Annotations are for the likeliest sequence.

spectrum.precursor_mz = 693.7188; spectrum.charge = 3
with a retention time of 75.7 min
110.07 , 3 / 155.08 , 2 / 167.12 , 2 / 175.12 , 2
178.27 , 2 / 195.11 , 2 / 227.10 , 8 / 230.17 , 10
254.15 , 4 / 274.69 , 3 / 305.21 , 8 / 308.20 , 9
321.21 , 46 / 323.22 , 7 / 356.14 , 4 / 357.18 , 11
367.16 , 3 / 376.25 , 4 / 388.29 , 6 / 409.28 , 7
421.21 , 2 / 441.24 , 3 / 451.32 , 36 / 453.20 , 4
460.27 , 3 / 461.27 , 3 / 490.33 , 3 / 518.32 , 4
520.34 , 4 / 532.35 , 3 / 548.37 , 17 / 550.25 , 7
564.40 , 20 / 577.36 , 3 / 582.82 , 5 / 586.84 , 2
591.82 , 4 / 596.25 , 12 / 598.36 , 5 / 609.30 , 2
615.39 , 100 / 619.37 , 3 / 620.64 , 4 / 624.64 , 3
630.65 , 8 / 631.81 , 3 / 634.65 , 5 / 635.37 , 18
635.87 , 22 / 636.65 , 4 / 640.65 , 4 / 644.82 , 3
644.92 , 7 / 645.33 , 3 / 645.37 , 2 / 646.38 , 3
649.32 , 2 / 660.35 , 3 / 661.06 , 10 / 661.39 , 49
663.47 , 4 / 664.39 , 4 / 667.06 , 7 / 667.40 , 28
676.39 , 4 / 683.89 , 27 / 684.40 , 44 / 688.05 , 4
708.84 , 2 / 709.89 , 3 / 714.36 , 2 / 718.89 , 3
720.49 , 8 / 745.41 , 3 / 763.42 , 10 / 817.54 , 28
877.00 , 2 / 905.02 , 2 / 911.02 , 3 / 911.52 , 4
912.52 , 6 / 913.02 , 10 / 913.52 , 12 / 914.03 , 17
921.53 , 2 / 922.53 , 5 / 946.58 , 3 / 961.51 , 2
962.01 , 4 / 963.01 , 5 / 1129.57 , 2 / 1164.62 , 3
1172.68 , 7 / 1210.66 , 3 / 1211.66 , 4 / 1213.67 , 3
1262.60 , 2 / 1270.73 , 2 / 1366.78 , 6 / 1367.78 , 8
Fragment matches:
mz,ion
451.32,y1
564.40,y2
663.47,y3
720.49,y4
817.54,y5
409.28,y5²⁺
946.58,y6
1172.68,y8
586.84,y8²⁺
635.37,y9²⁺
1366.78,y10
683.89,y10²⁺
376.25,b1
532.35,b2
357.18,b3²⁺
1262.60,b8
631.81,b8²⁺
708.84,b10²⁺
615.39,b3-H3PO4
308.20,b3-H3PO4²⁺
1164.62,b8-H3PO4
582.82,b8-H3PO4²⁺
661.06,prec-H3PO4³⁺
688.05,prec-NH3³⁺
254.15,int PGV
356.14,int PEE
421.21,int PPPE
453.20,int PPEE
550.25,int PPPEE
305.21,cleaved tag
635.87,y9²⁺ iso1
684.40,y10²⁺ iso1
1367.78,y10 iso1
Interpretation: (tmtpro)-ART(ph)PPPEEPGVLK(tmtpro), probability 99%
Modified residues: a TMTpro tag on the N-terminus, phosphorylation on T3 and a TMTpro tag on K13
Chemical formula: C78[13C]14H154N19[15N]4O28P
Precursor error: -3.7 ppm
Explained intensity: 50%
Bonds covered: 11 of 12
Precursor neutral mass: 2078.135 Da

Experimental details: Conditions of this sample: fraction: 6. Protease: trypsin. The spectra were recorded with HCD fragmentation.